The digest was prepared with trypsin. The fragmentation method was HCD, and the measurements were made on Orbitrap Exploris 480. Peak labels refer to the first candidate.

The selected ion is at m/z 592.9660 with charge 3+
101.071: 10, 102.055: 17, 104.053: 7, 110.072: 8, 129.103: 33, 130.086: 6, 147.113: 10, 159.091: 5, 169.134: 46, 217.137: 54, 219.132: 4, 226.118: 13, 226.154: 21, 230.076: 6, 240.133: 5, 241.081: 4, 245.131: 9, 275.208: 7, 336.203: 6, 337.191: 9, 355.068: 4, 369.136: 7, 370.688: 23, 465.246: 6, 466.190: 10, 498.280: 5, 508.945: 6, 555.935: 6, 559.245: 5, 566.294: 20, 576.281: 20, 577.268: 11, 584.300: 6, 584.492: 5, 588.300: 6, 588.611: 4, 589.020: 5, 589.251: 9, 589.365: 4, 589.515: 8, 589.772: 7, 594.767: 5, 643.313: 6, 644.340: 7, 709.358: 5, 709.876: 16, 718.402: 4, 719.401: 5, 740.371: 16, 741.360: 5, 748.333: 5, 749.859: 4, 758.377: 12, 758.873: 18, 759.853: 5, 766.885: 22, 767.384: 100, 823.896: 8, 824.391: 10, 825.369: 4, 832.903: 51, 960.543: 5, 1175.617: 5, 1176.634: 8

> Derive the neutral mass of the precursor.
Mass (neutral) 1775.876 Da, computed as (m/z − 1.00728) × 3.

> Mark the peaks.
y_1 +K = 147.113 | y_2 +K = 275.208 | y_5 +GKE = 589.365 | y_6 +E = 718.402 | y_10 = 1175.617 | y_12++ +NQ = 709.358 | y_13++ +D = 766.885 | b_2 +IM = 245.131 | y_1-H2O = 129.103 | y_1-NH3 = 130.086 | y_13-NH3++ = 758.377 | y_14-NH3++ = 823.896 | a_2 = 217.137 | immonium Q = 101.071 | immonium E = 102.055 | immonium M = 104.053 | y_13-NH3++ isotope = 758.873 | y_14-NH3++ isotope = 824.391

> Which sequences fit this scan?
- IMDNQSEQLEGKEKK (99%)